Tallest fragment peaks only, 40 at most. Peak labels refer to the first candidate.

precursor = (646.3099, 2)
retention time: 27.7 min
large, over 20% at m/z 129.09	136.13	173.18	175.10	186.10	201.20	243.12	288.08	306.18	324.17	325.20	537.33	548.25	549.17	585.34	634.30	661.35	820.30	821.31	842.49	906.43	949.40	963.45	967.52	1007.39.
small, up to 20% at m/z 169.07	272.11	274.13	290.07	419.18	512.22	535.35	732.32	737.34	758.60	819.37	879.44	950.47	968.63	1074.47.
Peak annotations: {"173.18": "a2", "963.45": "y9", "537.33": "y10-H2O++", "175.10": "y1", "201.20": "b2", "661.35": "y5", "548.25": "y4", "906.43": "y8", "419.18": "y3", "290.07": "y2", "732.32": "y6", "819.37": "y7", "272.11": "y2-H2O", "1074.47": "y10-NH3"}
Matches:
  SLQGSSAIEEDR (99%)
Chemical formula: C51H86N16O23
Error: +0.1 ppm
Protein match: Methylmalonyl-CoA mutase small subunit (mutA, A0QX35)
Observed mass: 1290.605 Da
Order not shown by the fragments: S1-L2

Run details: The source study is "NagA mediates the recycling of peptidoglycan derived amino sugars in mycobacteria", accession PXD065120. This sample is of Mycolicibacterium smegmatis origin. Whole-cell proteomics of Mycobacterium smegmatis wild type and a nagA deletion mutant grown in 7H9 medium to mid-exponential phase. The study asks how loss of the GlcNAc-6-P deacetylase NagA changes cell wall related protein abundance. Sample details: material: whole cells; medium: Middlebrook 7H9; time: mid-exponential phase (OD600 0.8); genotype: nagA deletion mutant. Proteins were subjected to digestion with trypsin. Spectra from Orbitrap Fusion. Fragment tolerance: 0.5 m/z.